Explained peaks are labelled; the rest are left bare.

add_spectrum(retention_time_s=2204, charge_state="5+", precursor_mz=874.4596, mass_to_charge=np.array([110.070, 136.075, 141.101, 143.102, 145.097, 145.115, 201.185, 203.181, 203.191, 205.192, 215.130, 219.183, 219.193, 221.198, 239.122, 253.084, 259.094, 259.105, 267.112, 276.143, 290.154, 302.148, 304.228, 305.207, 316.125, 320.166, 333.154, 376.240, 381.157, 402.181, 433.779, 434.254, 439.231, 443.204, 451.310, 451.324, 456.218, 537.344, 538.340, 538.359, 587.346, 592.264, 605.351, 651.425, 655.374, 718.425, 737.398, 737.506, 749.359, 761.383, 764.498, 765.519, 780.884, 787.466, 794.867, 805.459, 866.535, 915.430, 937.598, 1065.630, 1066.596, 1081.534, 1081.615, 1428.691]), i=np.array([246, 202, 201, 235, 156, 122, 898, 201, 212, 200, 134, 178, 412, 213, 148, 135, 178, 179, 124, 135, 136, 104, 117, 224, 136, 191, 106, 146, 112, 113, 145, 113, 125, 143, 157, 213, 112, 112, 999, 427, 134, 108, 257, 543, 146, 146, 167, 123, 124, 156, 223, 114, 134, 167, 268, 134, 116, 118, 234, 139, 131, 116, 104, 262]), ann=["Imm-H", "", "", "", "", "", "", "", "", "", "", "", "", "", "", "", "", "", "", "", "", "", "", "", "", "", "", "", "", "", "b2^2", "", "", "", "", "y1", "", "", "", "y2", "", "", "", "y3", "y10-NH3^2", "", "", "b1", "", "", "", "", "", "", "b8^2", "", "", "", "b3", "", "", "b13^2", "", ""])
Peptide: (+304.21)-K(+304.21)EAESC(+57.02)DC(+57.02)LQGFQLTHSLGGGTGSGM(+15.99)GTLLISK(+304.21)
ID confidence: strong, 90%
Mods: an iTRAQ 8-plex tag on the N-terminus, an iTRAQ 8-plex tag on K1, carbamidomethylation on C6, carbamidomethylation on C8, oxidation on M26 and an iTRAQ 8-plex tag on K33
Theoretical neutral mass: 4367.2328 Da
Mass error: +6.6 ppm
Explained intensity: 20%
Bond coverage: 8 of 32
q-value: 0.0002
Order not fixed by the main ion series: E4-C8, L9-Q13, L14-L30

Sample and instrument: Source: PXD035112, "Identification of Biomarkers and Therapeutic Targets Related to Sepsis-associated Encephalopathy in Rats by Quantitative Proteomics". The sample was obtained from Rattus norvegicus. Recorded for this sample: strain: Sprague-Dawley; material: whole brain tissue; time: 24 h after surgery; mixed groups: cecal ligation and puncture sepsis and sham surgery. Proteins were cut into peptides with trypsin. The instrument used was TripleTOF 5600.